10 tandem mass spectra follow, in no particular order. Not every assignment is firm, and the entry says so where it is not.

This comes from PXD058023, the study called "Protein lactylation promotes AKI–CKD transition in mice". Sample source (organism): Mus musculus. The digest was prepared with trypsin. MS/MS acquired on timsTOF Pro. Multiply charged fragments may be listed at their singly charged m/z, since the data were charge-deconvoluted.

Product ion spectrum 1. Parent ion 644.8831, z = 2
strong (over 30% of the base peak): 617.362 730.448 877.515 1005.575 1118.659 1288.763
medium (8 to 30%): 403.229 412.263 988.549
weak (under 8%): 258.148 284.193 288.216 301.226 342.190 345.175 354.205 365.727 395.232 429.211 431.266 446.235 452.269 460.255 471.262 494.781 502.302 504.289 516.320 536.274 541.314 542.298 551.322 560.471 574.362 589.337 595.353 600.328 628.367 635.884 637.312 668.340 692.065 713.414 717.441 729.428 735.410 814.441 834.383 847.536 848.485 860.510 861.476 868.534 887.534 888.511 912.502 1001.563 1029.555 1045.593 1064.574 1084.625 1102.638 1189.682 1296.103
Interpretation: VAIQFLK(+86.04)DIR - fairly high, 90%
Modifications: hydroxyisobutyrylation on K7
Molecular formula: C60H101N15O16
Organism: Mus musculus
Annotated peaks: y3 +DIR (403.229), y4 +K(+86.04) (617.362), y5 +L (730.448), y5^2 (365.727), y6 +F (877.515), y7 +Q (1005.575), y8 +I (1118.659), y9 +A (1189.682), y9^2 (595.353), b3 +VAI (284.193), b4 +Q (412.263), b8 (1001.563), y4-NH3 (600.328), y5-NH3 (713.414), y7-NH3 (988.549), y7-NH3^2 (494.781), y8-NH3^2 (551.322), b4-NH3 (395.232), b5-H2O (541.314), b5-NH3 (542.298), b7-H2O (868.534), parent-H2O^2 (635.884), parent (1288.763), internal AIQF (460.255), internal IQFL (502.302)

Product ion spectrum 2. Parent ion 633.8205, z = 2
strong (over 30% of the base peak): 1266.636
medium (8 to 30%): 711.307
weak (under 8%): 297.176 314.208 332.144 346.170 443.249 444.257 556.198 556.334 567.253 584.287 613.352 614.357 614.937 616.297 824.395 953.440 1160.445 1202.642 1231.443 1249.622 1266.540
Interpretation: VK(+86.04)EIGSTM(+15.99)SGR - fairly high, 90%
Modifications: hydroxyisobutyrylation on K2 and oxidation on M8
Molecular formula: C51H91N15O20S
Annotated peaks: y5 (567.253), y7 +GS (711.307), y8 +I (824.395), y9 +E (953.440), y10^2 +K(+86.04) (584.287), b2 +VK(+86.04) (314.208), b3 +E (443.249), b4 +I (556.334), b5 +G (613.352), b2-NH3 (297.176), parent (1266.636)

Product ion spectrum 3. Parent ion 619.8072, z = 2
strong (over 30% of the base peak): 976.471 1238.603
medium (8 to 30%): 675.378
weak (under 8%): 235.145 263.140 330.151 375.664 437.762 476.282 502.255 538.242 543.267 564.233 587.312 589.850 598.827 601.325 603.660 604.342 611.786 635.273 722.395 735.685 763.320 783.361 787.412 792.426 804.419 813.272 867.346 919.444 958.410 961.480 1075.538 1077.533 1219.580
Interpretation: YVGDEAQSK(+86.04)R - fairly high, 90%
Modifications: hydroxyisobutyrylation on K9
Molecular formula: C52H83N15O20
Specificity: one end was not made by the enzyme
Annotated peaks: y3 +SK(+86.04)R (476.282), y4 +Q (604.342), y5 +A (675.378), y6 +E (804.419), y7 +D (919.444), y8 +G (976.471), y9 +V (1075.538), b2 +YV (263.140), b5 +GDE (564.233), b6 +A (635.273), b7 +Q (763.320), y4-NH3 (587.312), a2 (235.145), parent (1238.603)

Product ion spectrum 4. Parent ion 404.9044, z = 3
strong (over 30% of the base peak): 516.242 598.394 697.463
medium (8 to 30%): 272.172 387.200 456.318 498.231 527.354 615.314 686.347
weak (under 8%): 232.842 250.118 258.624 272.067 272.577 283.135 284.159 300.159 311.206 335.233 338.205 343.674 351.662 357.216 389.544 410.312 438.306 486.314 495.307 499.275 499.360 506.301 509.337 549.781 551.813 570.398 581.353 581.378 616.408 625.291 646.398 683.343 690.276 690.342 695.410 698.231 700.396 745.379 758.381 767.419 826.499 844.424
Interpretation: K(+86.04)IKAAVEDPR - low, 55%; alternatively KIK(+86.04)AAVEDPR - very low, 35%
Localization is not certain.
Organism: Mus musculus
Annotated peaks, assuming the first: y2 +PR (272.172), y3 +D (387.200), y4 +E (516.242), y4^2 (258.624), y5 +V (615.314), y6 +A (686.347), y6^2 (343.674), b3 +K(+86.04)IK (456.318), b4 +A (527.354), b5 +A (598.394), b6 +V (697.463), b7 +E (826.499), y4-H2O (498.231), b3-H2O (438.306), a4 (499.360), a5 (570.398)

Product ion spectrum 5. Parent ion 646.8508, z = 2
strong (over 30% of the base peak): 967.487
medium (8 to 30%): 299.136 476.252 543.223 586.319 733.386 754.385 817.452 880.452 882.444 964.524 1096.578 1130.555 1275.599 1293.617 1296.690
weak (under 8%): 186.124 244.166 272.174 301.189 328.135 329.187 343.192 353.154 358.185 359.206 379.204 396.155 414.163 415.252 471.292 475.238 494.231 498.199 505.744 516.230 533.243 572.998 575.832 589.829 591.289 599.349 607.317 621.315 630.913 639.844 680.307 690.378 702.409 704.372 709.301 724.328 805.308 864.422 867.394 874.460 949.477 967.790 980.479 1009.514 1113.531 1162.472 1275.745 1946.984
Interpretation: NK(+86.04)FLIDGFPR - fairly high, 90%
Modifications: hydroxyisobutyrylation on K2
Molecular formula: C61H93N15O16
Organism: Mus musculus
Annotated peaks: y2 +PR (272.174), y5 +DGF (591.289), y6 +I (704.372), y8 +FL (964.524), y9^2 +K(+86.04) (589.829), b2 +NK(+86.04) (329.187), b3 +F (476.252), b5 +LI (702.409), b6 +D (817.452), b7 +G (874.460), a2 (301.189)

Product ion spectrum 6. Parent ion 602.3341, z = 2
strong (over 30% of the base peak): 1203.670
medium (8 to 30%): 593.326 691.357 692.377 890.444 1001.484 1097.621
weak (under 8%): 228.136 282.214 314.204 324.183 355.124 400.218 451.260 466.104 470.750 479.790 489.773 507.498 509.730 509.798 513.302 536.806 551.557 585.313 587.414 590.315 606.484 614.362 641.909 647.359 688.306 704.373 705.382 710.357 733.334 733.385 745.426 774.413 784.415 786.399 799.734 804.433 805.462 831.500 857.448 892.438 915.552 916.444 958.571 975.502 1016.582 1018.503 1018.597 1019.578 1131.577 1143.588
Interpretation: ANK(+86.04)ITITNDK - very low, 35%; alternatively something else - medium, 65%
Annotated peaks: y5 (590.315), y6 +T (691.357), y7 +I (804.433), y8 +K(+86.04) (1018.597), y8^2 (509.798), b3 +ANK(+86.04) (400.218), b4 +I (513.302), b5 +T (614.362), parent-H2O^2 (593.326)

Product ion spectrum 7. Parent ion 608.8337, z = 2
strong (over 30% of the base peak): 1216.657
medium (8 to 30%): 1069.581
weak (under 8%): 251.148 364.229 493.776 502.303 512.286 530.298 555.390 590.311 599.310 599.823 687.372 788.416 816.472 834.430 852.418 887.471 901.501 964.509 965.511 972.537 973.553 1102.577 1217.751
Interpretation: FPALTPEQK(+58.01)K - medium, 65%; alternatively FPALTPEQKK(+58.01) - very low, 5%; alternatively something else - very low, 30%
Localization is not certain.
Annotated peaks, assuming the first: y4 (590.311), y5 +P (687.372), y6 +T (788.416), y7 +L (901.501), y8 +A (972.537), y9 +P (1069.581), b5 (530.298), b5-H2O (512.286), a5 (502.303), parent-H2O^2 (599.823), parent (1216.657)

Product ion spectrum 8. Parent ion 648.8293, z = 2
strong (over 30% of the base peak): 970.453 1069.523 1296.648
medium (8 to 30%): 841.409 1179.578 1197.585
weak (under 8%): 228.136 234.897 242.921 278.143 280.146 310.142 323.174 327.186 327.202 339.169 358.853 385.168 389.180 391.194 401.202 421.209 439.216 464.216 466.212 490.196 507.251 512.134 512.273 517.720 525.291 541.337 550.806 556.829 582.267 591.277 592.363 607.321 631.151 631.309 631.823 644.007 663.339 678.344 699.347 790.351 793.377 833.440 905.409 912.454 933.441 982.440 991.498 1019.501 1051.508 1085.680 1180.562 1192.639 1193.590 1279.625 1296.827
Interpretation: VQVEYK(+86.04)GEMK - fairly high, 90%
Modifications: hydroxyisobutyrylation on K6
Molecular formula: C57H93N13O19S
Annotated peaks: y4 (464.216), y5 +K(+86.04) (678.344), y6 +Y (841.409), y6^2 (421.209), y7 +E (970.453), y8 +V (1069.523), y9 +Q (1197.585), b2 +VQ (228.136), b3 +V (327.202), b6 +EYK(+86.04) (833.440), b8 +GE (1019.501), y3-H2O (389.180), y8-H2O (1051.508), y9-H2O (1179.578), y9-NH3 (1180.562), b4-NH3 (439.216), parent (1296.648), internal K(+86.04)GE (401.202)

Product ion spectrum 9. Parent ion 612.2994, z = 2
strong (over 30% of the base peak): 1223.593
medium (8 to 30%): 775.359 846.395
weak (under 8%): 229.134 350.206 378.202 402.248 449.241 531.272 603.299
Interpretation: YK(+86.04)AEDEVQR - low, 40%; alternatively something else - low, 60%
Annotated peaks: y3 +VQR (402.248), y6 +EDE (775.359), y7 +A (846.395), b2 +YK(+86.04) (378.202), b3 +A (449.241), a2 (350.206), parent-H2O^2 (603.299), parent (1223.593)

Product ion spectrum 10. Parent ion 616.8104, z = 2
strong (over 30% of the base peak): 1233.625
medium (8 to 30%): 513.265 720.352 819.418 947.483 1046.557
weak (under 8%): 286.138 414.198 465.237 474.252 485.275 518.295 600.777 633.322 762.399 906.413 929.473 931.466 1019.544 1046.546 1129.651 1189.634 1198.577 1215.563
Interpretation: GEVQVSDK(+86.04)ER - fairly high, 85%; alternatively something else - very low, 15%
Modifications: hydroxyisobutyrylation on K8
Molecular formula: C50H85N15O21
Organism: Mus musculus
Annotated peaks: y3 +K(+86.04)ER (518.295), y4 +D (633.322), y5 +S (720.352), y6 +V (819.418), y7 +Q (947.483), y7^2 (474.252), y8 +V (1046.546), b3 +GEV (286.138), b4 +Q (414.198), b5 +V (513.265), b8 +SDK(+86.04) (929.473), b8^2 (465.237), a5 (485.275)